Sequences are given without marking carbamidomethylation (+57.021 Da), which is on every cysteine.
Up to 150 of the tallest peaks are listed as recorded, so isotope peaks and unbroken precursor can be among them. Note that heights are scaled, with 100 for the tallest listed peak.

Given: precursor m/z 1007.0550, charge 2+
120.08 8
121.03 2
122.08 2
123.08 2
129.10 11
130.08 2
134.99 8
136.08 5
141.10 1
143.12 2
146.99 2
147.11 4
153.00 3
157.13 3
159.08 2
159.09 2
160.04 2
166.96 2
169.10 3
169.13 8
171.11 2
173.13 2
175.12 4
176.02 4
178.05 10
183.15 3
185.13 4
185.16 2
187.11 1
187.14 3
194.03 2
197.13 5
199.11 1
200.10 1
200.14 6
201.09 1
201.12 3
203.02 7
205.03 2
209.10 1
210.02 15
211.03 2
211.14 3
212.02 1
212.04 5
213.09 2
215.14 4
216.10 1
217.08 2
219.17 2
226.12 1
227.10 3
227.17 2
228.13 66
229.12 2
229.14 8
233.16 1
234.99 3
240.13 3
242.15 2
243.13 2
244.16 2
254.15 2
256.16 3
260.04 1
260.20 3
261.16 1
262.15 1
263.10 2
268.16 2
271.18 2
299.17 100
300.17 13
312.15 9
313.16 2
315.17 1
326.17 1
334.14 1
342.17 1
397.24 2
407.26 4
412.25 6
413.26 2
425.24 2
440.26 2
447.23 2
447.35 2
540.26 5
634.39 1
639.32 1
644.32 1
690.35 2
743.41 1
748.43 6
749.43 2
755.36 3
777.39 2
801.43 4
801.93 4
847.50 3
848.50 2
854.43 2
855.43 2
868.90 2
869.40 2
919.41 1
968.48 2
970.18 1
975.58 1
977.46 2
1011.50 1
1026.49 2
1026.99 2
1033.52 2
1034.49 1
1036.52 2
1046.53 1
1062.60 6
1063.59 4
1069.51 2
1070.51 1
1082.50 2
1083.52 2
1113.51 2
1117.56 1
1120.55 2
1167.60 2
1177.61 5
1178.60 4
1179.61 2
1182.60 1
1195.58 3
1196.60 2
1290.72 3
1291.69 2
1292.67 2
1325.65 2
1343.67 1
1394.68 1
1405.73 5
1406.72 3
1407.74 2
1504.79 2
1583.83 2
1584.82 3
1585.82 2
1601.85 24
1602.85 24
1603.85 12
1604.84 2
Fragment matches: 147.11 (y1+), 260.20 (y2+), 407.26 (y3+), 634.39 (y5+), 748.43 (y6+), 847.50 (y7+), 1062.60 (y9+), 1177.61 (y10+), 1405.73 (y12+), 1504.79 (y13+), 1601.85 (y14+), 801.43 (y14++), 228.13 (b2+), 299.17 (b3+), 412.25 (b4+), 129.10 (y1-H2O+), 130.08 (y1-NH3+), 1583.83 (y14-H2O+), 1584.82 (y14-NH3+), 200.14 (a2+), 271.18 (a3+), 157.13 (IA-CO internal), 169.13 (PV-CO internal), 183.15 (IP-CO internal), 185.13 (IA internal), 197.13 (PV internal), 201.12 (DL-CO internal), 211.14 (IP internal), 216.10 (SQ internal), 229.12 (DL internal), 233.16 (LF-CO internal), 261.16 (LF internal), 312.15 (PVD internal), 315.17 (SQV internal), 342.17 (QVN internal), 425.24 (IPVD internal), 540.26 (PVDLD internal), 120.08 (imm(F)), 229.14 (b2+ 13C), 300.17 (b3+ 13C), 313.16 (PVD internal 13C), 413.26 (b4+ 13C), 749.43 (y6+ 13C), 801.93 (y14++ 13C), 1063.59 (y9+ 13C), 1585.82 (y14-NH3+ 13C), 1602.85 (y14+ 13C), 1603.85 (y14+ 13C2), 1604.84 (y14+ 13C3)
Peptide candidates:
- [+43.0058]-AIAIPVDLDSQVNNLFLK, probability 85%
- another sequence or form, probability 15%
Modified residues: carbamylation on the N-terminus | Chemical formula: C91H149N23O28 | Calculated monoisotopic mass: 2012.0942 Da | Precursor mass error: +0.6 ppm | Share of listed intensity explained: 64% | Cleavages seen: 13 of 17 | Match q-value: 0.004 | From protein: Inositol 1,4,5-trisphosphate-gated calcium channel ITPR1 (Itpr1, P11881) | Taxon: Mus musculus | Measured neutral mass: 2012.095 Da

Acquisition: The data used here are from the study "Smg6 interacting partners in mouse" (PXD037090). The sample originates from Mus musculus. The enzyme used for digestion was trypsin. For these measurements the instrument was LTQ Orbitrap Elite and fragmentation was done by HCD.